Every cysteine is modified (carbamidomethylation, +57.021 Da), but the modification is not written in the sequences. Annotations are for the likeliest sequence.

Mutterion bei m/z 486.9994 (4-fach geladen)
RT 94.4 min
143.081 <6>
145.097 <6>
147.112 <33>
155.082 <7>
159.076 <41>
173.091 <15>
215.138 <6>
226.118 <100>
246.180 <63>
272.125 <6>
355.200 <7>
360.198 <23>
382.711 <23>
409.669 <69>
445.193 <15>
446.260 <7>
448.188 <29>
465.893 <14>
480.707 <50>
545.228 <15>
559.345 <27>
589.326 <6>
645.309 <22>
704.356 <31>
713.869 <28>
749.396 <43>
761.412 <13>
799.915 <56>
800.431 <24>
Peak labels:
y1 147.112
y2 246.180
y4 446.260
y5 559.345
y12^2+ 713.869
y13^2+ 749.396
y14^2+ 799.915
b2 159.076
Top hit: SASTTATTRHDWALAEVK
Reliability: 0.90
Elemental formula: C83H133N25O29 | Calculated mass: 1943.9701 Da | Precursor mass error: -0.8 ppm | Intensity explained: 38% | Species: Pseudomonas putida | Neutral mass: 1943.968 Da | Order taken from the database: S1-A2, S3-T4, T7-A13, A15-E16

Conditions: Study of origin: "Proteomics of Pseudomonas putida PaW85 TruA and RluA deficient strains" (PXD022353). The material is from Pseudomonas putida KT2440. Sample conditions: strain: PaW85 (KT2440 isogenic); material: whole cells; genotype: truA deletion; medium: M9 glucose + casamino acids; time: mid-log phase. Digestion was done with trypsin. The mass spectrometer used for acquisition was LTQ Orbitrap XL.